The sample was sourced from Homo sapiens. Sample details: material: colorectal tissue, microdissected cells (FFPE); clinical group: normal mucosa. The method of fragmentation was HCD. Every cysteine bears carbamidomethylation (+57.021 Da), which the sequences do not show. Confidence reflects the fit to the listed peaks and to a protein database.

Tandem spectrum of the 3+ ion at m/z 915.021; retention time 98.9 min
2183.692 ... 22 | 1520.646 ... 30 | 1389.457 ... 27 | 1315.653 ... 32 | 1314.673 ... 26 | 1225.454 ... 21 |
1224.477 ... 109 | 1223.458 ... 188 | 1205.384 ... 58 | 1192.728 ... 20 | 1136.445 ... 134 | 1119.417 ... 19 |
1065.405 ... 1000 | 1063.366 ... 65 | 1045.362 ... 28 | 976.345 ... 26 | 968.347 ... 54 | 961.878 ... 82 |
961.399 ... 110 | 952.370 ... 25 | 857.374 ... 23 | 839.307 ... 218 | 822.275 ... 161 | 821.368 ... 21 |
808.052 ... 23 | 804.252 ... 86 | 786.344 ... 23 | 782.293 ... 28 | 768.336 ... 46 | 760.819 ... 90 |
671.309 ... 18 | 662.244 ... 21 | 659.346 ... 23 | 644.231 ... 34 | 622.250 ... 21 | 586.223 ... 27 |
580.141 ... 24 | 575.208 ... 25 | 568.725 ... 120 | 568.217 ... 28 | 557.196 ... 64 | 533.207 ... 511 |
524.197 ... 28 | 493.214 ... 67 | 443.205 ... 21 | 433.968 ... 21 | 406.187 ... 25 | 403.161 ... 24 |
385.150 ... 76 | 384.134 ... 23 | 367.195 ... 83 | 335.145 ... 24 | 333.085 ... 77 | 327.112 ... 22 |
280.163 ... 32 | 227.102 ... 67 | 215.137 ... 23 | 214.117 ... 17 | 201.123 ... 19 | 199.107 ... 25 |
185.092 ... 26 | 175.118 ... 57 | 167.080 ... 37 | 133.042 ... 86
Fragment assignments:
ion	m/z
y1	175.12
y2	335.15
y3	406.19
y4	493.21
y5	622.25
y6	782.29
y7	839.31
y8	968.35
y9	1065.41
y9²⁺	533.21
y10	1136.45
y10²⁺	568.73
y11	1223.46
y14	1520.65
y14²⁺	760.82
y18²⁺	961.40
b3	403.16
b5	575.21
b6	662.24
b7	822.28
b9	976.35
b10	1063.37
y9-H2O²⁺	524.20
y10-NH3	1119.42
y18-H2O²⁺	952.37
b3-H2O	385.15
b5-H2O	557.20
b6-H2O	644.23
b7-H2O	804.25
b10-H2O	1045.36
b11-H2O	1205.38
b13-H2O	1389.46
a2	215.14
internal PS-H2O	167.08
internal PS	185.09
internal PE-CO	199.11
internal SL	201.12
internal PE	227.10
internal CGD	333.09
internal PGSCPS	586.22
imm C(cam)	133.04
ID: ELCGDSCPGSCPSLSAPEGCESACR
Confidence in the match: almost certain
Modified residues: only the fixed ones | Molecular formula: C104H167N33O44S5 | Calculated mass: 2742.0448 Da | Share of listed intensity explained: 83% | Cleavages seen: 18 of 24 | Source protein: IgGFc-binding protein (FCGBP, Q9Y6R7) | Residues the ladder does not order: E1-C3, G4-D5, P8-G9, P12-L14